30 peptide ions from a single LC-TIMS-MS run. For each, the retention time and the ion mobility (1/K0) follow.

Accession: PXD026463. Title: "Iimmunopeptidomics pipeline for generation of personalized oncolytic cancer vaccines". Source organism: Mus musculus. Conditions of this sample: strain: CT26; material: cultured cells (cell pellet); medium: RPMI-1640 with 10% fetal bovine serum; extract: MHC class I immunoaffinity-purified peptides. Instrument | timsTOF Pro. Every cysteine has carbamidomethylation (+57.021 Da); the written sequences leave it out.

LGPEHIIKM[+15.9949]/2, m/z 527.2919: 12.7 min, 1/K0 0.905
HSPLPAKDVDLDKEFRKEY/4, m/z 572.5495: 16.8 min, 1/K0 0.874
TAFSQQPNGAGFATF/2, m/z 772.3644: 24.5 min, 1/K0 1.043
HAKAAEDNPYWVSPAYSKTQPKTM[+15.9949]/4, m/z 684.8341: 13.6 min, 1/K0 0.988
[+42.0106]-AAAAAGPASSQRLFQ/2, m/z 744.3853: 21.5 min, 1/K0 1.106
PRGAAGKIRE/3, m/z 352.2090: 9.2 min, 1/K0 0.756
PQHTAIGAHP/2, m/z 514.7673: 8.8 min, 1/K0 0.855
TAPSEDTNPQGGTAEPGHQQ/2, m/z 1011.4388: 10.4 min, 1/K0 1.167
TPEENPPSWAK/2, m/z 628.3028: 13.9 min, 1/K0 0.915
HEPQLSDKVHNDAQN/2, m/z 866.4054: 9.4 min, 1/K0 1.092
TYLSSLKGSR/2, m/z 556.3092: 15.3 min, 1/K0 0.937
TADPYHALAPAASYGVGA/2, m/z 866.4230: 21.3 min, 1/K0 1.103
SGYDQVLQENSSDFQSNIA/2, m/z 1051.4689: 23.7 min, 1/K0 1.229
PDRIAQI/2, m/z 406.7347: 15.1 min, 1/K0 0.764
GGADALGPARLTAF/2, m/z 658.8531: 22.8 min, 1/K0 0.968
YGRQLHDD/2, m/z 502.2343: 9.9 min, 1/K0 0.864
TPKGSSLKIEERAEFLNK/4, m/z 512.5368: 13.9 min, 1/K0 0.854
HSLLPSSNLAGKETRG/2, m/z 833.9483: 12.6 min, 1/K0 1.130
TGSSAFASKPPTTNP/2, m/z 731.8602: 13.0 min, 1/K0 1.029
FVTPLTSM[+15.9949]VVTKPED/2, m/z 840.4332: 21.0 min, 1/K0 1.091
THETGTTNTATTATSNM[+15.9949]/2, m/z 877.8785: 9.0 min, 1/K0 1.110
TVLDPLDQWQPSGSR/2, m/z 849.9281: 24.0 min, 1/K0 1.088
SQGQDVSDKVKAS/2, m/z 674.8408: 9.1 min, 1/K0 0.976
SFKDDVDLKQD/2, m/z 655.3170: 13.8 min, 1/K0 0.971
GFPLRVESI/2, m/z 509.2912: 22.1 min, 1/K0 0.865
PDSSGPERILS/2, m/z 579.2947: 21.6 min, 1/K0 0.891
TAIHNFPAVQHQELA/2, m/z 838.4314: 15.9 min, 1/K0 1.109
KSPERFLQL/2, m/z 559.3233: 19.6 min, 1/K0 0.893
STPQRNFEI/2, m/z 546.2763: 14.9 min, 1/K0 0.877
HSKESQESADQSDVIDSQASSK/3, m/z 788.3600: 9.8 min, 1/K0 0.975